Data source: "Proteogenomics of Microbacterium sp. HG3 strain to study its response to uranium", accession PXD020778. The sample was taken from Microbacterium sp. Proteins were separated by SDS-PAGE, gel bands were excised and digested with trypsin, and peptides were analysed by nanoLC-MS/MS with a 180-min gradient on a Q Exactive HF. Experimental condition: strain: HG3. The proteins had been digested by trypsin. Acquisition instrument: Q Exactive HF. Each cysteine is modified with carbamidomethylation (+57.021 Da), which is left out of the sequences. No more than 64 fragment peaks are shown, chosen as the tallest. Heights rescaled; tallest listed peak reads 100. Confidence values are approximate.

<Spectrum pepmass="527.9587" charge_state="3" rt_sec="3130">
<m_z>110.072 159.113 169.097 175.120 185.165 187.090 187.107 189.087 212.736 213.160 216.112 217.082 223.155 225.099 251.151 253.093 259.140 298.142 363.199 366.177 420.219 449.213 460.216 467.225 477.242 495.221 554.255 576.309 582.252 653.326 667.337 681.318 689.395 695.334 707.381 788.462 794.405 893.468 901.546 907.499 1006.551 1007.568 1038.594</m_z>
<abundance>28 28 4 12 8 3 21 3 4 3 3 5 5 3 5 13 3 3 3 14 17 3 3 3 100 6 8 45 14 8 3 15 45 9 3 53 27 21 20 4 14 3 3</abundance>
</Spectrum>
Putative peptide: VSEIDHIVLVGGSTR, very high, 99%
Calculated mass: 1580.8522 Da | Precursor mass error: +1.3 ppm | Matched intensity: 90% | Stretches of unproven order: V1-S2, E3-H6, S13-T14
Peaks accounted for: 175.120 -> y1+, 363.199 -> y3+, 420.219 -> y4+, 477.242 -> y5+, 576.309 -> y6+, 689.395 -> y7+, 788.462 -> y8+, 901.546 -> y9+, 187.107 -> b2+, 681.318 -> b6+, 794.405 -> b7+, 893.468 -> b8+, 1006.551 -> b9+, 259.140 -> y2-NH3+, 460.216 -> y5-NH3+, 169.097 -> b2-H2O+, 298.142 -> b3-H2O+, 159.113 -> a2+, 653.326 -> a6+, 185.165 -> int IV-CO, 189.087 -> int ST, 213.160 -> int IV, 217.082 -> int SE, 223.155 -> int HI-CO, 225.099 -> int DH-CO, 251.151 -> int HI, 253.093 -> int DH, 366.177 -> int IDH, 495.221 -> int EIDH, 110.072 -> imm H